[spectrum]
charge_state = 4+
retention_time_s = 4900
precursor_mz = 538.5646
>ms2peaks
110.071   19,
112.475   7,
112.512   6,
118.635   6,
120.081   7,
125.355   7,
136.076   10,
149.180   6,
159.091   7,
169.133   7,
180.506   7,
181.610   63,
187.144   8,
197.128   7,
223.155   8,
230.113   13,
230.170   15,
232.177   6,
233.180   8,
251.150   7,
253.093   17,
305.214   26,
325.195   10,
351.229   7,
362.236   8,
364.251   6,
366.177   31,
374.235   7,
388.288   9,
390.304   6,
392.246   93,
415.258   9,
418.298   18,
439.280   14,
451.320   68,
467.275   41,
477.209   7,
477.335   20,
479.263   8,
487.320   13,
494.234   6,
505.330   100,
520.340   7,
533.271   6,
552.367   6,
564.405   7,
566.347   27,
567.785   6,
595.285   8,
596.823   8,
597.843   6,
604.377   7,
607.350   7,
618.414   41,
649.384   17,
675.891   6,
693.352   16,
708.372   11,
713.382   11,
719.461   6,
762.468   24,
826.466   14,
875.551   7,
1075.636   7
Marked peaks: 505.330 is b2, 392.246 is b1, 451.320 is y1, 618.414 is b3, 366.177 is internal IDH, 566.347 is y2, 305.214 is cleaved tag, 762.468 is y4-CH4SO, 477.335 is a2, 110.071 is immonium H, 649.384 is y3-CH4SO, 253.093 is internal DH, 826.466 is y4, 230.113 is internal TQ, 487.320 is b2-H2O, 713.382 is y3, 223.155 is internal HI-CO, 479.263 is internal IDHI, 875.551 is y5-CH4SO, 251.150 is internal HI, 1075.636 is b7, 494.234 is internal QIDH, 597.843 is b8-H2O²⁺, 364.251 is a1, 719.461 is b4
Sequences that fit:
#1 [TMTpro]-SILTQIDHILM[Oxidation]DK[TMTpro] (0.99)
Modifications: a TMTpro tag on the N-terminus, oxidation on M11 and a TMTpro tag on K13
Calculated monoisotopic mass: 2150.2266 Da
Precursor error: +1.2 ppm
Intensity explained: 59%
Bonds covered: 9 of 12
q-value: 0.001
Protein: Protein AATF (AATF, Q9NY61)
Protein positions: 391-403
Observed mass: 2150.229 Da

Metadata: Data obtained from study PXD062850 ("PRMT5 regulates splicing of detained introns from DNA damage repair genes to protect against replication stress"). Organism of origin: Homo sapiens. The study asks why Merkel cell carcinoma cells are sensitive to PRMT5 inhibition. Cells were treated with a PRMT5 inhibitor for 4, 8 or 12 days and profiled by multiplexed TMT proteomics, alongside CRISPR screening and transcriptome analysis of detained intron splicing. The proteins underwent trypsin digestion. MS instrument: Orbitrap Eclipse | fragmentation: HCD.